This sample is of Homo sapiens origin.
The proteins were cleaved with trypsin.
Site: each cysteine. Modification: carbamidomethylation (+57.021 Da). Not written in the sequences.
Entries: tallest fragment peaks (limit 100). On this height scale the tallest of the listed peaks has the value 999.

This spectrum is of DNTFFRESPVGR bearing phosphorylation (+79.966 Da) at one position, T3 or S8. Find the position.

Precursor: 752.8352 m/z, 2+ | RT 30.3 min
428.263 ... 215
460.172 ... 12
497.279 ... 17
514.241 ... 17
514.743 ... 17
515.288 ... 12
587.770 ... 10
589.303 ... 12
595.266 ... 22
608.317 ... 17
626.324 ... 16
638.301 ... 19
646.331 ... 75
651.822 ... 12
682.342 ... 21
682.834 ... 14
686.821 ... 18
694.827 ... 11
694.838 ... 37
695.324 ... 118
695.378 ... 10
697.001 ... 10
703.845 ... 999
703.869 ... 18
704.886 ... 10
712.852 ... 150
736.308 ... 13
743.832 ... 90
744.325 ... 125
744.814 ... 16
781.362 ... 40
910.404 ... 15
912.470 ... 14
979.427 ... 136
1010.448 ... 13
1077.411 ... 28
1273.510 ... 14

Assigned site S8: DNTFFRES(ph)PVGR. A fit to y8(2+) at 514.241, y5 at 595.266 and b6 at 781.362 is obtained with S8 and not with T3.

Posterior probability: 99%
Identified fragments: y4 428.263; y5-H3PO4 497.279; y8(2+) 514.241; y8(2+) iso1 514.743; y9(2+) 587.770; y10-H3PO4(2+) 589.303; y5 595.266; y6-H3PO4 626.324; y10(2+) 638.301; y11-H3PO4(2+) 646.331; y11(2+) 695.324; precursor-H3PO4(2+) 703.845; precursor-H2O(2+) 743.832; precursor-NH3(2+) 744.325; b6 781.362; b7 910.404; b8-H3PO4 979.427; y8-NH3 1010.448; b8 1077.411; b10 1273.510